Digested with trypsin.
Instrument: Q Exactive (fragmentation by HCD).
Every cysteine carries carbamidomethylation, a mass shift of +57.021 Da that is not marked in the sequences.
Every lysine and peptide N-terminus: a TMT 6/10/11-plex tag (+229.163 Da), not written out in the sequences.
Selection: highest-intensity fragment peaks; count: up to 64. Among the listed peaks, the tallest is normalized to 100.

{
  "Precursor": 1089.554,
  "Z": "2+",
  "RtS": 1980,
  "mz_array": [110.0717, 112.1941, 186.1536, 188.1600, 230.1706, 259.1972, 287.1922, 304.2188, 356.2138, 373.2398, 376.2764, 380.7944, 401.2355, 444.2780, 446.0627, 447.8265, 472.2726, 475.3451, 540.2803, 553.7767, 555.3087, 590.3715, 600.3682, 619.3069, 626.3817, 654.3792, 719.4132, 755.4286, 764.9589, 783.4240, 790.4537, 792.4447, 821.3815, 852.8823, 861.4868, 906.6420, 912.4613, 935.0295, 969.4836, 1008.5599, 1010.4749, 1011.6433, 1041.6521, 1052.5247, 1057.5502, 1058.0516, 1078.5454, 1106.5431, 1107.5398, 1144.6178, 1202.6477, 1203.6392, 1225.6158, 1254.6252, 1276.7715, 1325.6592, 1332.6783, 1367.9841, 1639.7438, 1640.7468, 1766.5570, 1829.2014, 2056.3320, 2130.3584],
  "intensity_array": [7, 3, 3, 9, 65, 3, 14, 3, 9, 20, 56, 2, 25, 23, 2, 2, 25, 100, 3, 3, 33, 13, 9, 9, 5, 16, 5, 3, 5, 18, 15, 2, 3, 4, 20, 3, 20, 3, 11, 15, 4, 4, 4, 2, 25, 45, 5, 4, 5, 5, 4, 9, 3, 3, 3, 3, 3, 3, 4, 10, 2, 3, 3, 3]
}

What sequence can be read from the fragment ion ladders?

With a charge of 2+, the precursor at m/z 1089.554 amounts to 2177.093 Da as a neutral molecule.

y series read C-terminus first; origin at water plus a proton (19.018):
y1 376.2764: +357.2586 = K(+229.16)
y2 475.3451: +99.0687 = V
y3 590.3715: +115.0264 = D
y4 719.4132: +129.0417 = E
y5 790.4537: +71.0405 = A
y6 861.4868: +71.0331 = A
y7 1008.5599: +147.0731 = F
y9 1202.6477: +194.0878 = a mass that would fit G + H, or P + P
Interval from the last y ion to the full peptide (MH+): 975.45 = residues not identified by this step

b ladder from the N-terminus, baseline proton = 1.007:
b1 287.1922: +286.1849 = G with the terminal +229.16
b2 401.2355: +114.0433 = N
b3 472.2726: +71.0371 = A
b4 619.3069: +147.0343 = M(+15.99)

The complement of y 1202.6477 lies 357.15 from b 619.3069: residues not identified by this step

Together the steps give GNAM(+15.99)[357.15 Da][194.0878 Da]FAAEDVK, with each open stretch written as its mass.

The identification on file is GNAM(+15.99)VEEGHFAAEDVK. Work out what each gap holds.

VEE weighs 357.154, for the gap of 357.15.
GH weighs 194.080, for the gap of 194.0878.
The peptide's calculated mass is 2177.083 Da.

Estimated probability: 99%
Peak assignments: H immonium (110.0717), cleaved tag (230.1706), a1 (259.1972), b1 (287.1922), a2 (373.2398), y1 (376.2764), b2 (401.2355), a3 (444.2780), b3 (472.2726), y2 (475.3451), b4-CH4SO (555.3087), y3 (590.3715), b4 (619.3069), b5-CH4SO (654.3792), y4 (719.4132), b6-CH4SO (783.4240), y5 (790.4537), y6 (861.4868), b7-CH4SO (912.4613), b8-CH4SO (969.4836), y7 (1008.5599), p-CH4SO++ (1057.5502), p-CH4SO++ M+1 (1058.0516), b9-CH4SO (1106.5431), b9-CH4SO M+1 (1107.5398), y9 (1202.6477)